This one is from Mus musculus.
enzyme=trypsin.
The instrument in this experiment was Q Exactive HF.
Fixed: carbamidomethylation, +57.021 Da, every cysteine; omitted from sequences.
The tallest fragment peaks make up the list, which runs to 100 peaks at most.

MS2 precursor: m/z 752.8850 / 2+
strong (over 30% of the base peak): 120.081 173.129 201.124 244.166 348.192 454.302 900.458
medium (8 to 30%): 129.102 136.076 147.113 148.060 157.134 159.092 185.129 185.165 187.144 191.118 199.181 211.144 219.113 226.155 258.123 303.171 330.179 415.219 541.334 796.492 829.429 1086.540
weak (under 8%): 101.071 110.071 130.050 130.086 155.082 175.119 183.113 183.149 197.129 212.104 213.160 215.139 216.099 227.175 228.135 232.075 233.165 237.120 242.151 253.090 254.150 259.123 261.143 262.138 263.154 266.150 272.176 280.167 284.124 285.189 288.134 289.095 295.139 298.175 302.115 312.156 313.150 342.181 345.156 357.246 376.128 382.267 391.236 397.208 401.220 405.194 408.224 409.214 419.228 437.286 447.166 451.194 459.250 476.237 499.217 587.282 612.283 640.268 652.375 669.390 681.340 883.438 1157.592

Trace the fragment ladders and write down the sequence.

The precursor at m/z 752.8850 with charge 2+ has a neutral mass of 1503.755 Da.

The y series is read from the C-terminus and starts from water plus a proton (19.018):
y1 147.113: +128.095 = K
y2 244.166: +97.053 = P
y3 357.246: +113.080 = L/I
y4 454.302: +97.056 = P
y5 541.334: +87.032 = S
y6 669.390: +128.056 = Q
y7 829.429: +160.039 = C(+57.02)
y8 900.458: +71.029 = A
y9 1086.540: +186.082 = W
y10 1157.592: +71.052 = A
MH+ exceeds the last y ion by 347.17, corresponding to a gap of unknown composition

b series, N-terminal end first, starting from the mass of a proton (1.007):
b2 201.124: +200.117 = a gap that may be L/I + S, or T + V (this step gives no order)
b3 348.192: +147.068 = F
b4 419.228: +71.036 = A

Reading, N- to C-terminus: <200.117>FAWACQSPLPK (unresolved stretches are given as masses). Read L as L or I.

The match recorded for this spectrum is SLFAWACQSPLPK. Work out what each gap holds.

- SL: calculated 200.116, observed 200.117
The peptide's calculated mass is 1503.754 Da.

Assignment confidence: secure
Peak identities: 101.071 = Imm-Q, 120.081 = Imm-F, 129.102 = y1-18, 130.086 = y1-17, 147.113 = y1, 159.092 = Imm-W, 173.129 = a2, 183.113 = b2-18, 183.149 = int(PL-28), 191.118 = int(FA-28), 201.124 = b2, 211.144 = int(PL), 216.099 = int(QS), 219.113 = int(FA), 226.155 = y2-18, 232.075 = int(AC), 244.166 = y2, 258.123 = int(AW), 280.167 = int(SPL-18), 289.095 = int(CQ), 295.139 = int(QSP-18), 298.175 = int(SPL), 313.150 = int(QSP), 330.179 = b3-18, 348.192 = b3, 357.246 = y3, 376.128 = int(CQS), 391.236 = a4, 401.220 = b4-18, 405.194 = int(FAW), 415.219 = y7^2, 419.228 = b4, 447.166 = int(ACQS), 454.302 = y4, 541.334 = y5, 652.375 = y6-17, 669.390 = y6, 829.429 = y7, 883.438 = y8-17, 900.458 = y8, 1086.540 = y9, 1157.592 = y10